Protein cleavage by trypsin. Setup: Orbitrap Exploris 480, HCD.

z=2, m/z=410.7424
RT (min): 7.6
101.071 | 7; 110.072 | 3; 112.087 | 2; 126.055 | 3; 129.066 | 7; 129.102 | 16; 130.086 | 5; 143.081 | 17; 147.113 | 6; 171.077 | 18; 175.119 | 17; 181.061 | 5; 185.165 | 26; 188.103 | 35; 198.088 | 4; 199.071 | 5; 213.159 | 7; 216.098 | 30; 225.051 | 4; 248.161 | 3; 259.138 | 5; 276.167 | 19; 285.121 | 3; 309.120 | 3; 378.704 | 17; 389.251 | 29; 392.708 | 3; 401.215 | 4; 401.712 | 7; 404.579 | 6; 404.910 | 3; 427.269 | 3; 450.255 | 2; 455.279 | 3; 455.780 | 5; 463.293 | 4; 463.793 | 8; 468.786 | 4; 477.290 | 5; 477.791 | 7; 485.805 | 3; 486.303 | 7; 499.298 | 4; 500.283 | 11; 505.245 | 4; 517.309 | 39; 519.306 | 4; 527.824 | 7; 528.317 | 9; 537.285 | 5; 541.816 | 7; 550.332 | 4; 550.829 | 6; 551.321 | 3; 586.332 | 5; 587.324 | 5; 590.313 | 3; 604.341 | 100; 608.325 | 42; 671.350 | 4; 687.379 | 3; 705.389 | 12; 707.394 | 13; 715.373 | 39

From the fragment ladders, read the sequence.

Precursor record: m/z 410.7424 | charge 2+ | neutral mass 819.470 Da.

y-ion series, C-terminus onward, starting at 19.018 (water plus a proton):
y1 147.113: +128.095 = K
y2 248.161: +101.048 = T
y4 450.255: +202.094 = a gap that may be A + M, or C + V, or T + T (this step gives no order)
y5 537.285: +87.030 = S
y6 608.325: +71.040 = A
y7 707.394: +99.069 = V
Delta (MH+ - last y): 113.08 = L/I

So far the sequence reads LVAS[202.094]TK, with masses in place of the unread parts. I and L are not distinguished.

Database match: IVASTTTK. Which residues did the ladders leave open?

Gap 202.094 -> TT (202.095)
Total: 819.470 Da calculated, 819.470 Da from the precursor.

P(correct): 0.99
Fragment ions: y1-H2O (129.102) | y1-NH3 (130.086) | y1 (147.113) | a2 (185.165) | b2 (213.159) | y2 (248.161) | y4 (450.255) | y5 (537.285) | y6-H2O (590.313) | y6 (608.325) | y7 (707.394)